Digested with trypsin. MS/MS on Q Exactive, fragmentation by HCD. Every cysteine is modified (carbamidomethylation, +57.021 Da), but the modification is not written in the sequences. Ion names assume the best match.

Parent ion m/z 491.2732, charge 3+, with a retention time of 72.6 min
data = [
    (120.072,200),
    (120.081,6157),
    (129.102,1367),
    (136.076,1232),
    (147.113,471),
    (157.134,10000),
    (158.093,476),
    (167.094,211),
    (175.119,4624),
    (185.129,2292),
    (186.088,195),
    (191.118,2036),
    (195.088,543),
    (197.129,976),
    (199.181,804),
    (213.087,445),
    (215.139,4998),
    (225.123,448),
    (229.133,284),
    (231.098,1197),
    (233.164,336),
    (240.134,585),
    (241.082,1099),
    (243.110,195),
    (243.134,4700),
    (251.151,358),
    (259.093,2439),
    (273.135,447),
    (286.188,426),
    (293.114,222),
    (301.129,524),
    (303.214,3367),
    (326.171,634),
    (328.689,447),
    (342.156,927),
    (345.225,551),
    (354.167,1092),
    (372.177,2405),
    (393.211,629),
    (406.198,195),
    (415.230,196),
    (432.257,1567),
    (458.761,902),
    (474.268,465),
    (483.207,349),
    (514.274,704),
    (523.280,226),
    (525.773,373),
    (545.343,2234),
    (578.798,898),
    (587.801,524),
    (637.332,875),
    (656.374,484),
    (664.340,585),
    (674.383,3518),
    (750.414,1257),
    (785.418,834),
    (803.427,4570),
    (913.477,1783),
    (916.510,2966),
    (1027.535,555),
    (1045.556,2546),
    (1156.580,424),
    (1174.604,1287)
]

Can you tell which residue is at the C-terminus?
The residue is arginine (R).

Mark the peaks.
175.119 y1, 303.214 y2, 432.257 y3, 545.343 y4, 674.383 y5, 803.427 y6, 916.510 y7, 458.761 y7++, 1045.556 y8, 523.280 y8++, 1174.604 y9, 587.801 y9++, 185.129 b2, 158.093 y1-NH3, 286.188 y2-NH3, 415.230 y3-NH3, 656.374 y5-H2O, 328.689 y5-H2O++, 785.418 y6-H2O, 393.211 y6-H2O++, 1027.535 y8-H2O, 514.274 y8-H2O++, 1156.580 y9-H2O, 578.798 y9-H2O++, 157.134 a2, 215.139 internal IE-CO, 225.123 internal IE-H2O, 231.098 internal EE-CO, 241.082 internal EE-H2O, 243.134 internal IE, 259.093 internal EE, 354.167 internal IEE-H2O, 372.177 internal IEE

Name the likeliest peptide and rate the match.
AIIEELEEIEKR
Confidence: 99%
Probably co-isolated: AFFGHYLYEVAR (3+), giving 345.225 y3, 474.268 y4, 637.332 y5, 750.414 y6, 913.477 y7